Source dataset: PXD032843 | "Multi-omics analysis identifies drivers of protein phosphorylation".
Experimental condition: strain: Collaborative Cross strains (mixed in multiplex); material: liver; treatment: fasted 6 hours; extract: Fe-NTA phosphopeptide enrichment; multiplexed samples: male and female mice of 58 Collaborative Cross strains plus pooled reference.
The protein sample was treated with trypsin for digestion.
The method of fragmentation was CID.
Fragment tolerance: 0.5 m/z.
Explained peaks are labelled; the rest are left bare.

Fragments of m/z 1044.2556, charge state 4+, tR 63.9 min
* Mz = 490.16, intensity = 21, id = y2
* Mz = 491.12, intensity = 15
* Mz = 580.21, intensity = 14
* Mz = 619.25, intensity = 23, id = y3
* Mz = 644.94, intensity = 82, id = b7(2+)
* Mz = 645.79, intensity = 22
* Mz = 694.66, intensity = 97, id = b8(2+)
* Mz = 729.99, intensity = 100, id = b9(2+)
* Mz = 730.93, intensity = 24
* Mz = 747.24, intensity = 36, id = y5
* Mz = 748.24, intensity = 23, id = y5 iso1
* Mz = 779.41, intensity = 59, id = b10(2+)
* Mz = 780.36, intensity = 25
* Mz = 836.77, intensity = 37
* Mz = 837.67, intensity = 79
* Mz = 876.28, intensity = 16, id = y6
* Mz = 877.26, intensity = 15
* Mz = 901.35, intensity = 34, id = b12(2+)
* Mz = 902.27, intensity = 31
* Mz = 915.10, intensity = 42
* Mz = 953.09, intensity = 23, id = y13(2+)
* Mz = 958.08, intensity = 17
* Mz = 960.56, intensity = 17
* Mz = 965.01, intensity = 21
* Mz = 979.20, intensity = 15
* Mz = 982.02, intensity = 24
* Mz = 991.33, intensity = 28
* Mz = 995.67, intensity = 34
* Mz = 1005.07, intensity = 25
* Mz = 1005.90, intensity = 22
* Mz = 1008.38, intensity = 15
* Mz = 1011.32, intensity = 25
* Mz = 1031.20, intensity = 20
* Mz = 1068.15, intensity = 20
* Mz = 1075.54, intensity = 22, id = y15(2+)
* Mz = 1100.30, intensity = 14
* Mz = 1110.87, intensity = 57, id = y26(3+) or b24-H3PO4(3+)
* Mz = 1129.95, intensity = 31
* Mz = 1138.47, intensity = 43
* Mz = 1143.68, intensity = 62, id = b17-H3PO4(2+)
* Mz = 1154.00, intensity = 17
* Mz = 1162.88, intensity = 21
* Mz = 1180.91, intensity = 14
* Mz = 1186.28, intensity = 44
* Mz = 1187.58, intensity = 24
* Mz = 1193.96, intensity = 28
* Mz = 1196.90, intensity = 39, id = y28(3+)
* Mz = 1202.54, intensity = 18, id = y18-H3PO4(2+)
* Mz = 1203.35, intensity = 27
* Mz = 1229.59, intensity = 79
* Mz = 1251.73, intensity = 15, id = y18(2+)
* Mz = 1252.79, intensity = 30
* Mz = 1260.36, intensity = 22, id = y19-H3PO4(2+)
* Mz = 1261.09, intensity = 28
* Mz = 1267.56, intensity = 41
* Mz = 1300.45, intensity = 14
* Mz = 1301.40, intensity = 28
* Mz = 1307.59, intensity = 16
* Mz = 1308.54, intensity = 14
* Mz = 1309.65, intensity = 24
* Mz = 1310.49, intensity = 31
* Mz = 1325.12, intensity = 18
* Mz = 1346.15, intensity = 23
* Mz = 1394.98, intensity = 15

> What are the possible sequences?
[TMT6plex]-K[TMT6plex]EEGEQEVAVDEGS[Phospho]DENK[TMT6plex]VEAEEEGAENK[TMT6plex] (99%)

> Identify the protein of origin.
High mobility group nucleosome-binding domain-containing protein 5 (Hmgn5, Q9JL35), residues 363 to 391.